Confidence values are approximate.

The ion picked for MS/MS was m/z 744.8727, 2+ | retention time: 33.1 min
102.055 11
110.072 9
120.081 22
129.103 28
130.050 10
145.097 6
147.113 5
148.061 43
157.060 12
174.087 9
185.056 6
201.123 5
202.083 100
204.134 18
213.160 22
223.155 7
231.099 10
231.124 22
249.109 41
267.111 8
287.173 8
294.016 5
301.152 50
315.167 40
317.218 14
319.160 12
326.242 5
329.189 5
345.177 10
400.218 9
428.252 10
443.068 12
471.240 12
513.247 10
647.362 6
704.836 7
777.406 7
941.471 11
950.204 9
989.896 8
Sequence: SNVVKHEFVEATE - almost certain, 99%
Calculated mass: 1487.7256 Da; Error: +3.5 ppm; Matched intensity: 55%; Cleavages seen: 6 of 12; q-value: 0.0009; Measured neutral mass: 1487.731 Da; Order taken from the database: S1-N2, K5-F8, V9-A11
Fragment matches:
mz,ion
202.08,b(2)
301.15,b(3)
148.06,y(1)
249.11,y(2)
120.08,imm. F
471.24,b(8)^2+
102.06,imm. E
130.05,y(1)-18
231.10,y(2)-18
513.25,internal-HEFV
400.22,b(4)
110.07,imm. H
174.09,a(2)
267.11,internal-HE
185.06,b(2)-17
647.36,b(6)-18

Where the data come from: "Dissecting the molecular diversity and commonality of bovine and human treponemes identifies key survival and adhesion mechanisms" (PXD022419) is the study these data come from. Sample details: material: cell pellet. Enzyme used for proteolysis: trypsin. The mass spectrometer was Q Exactive.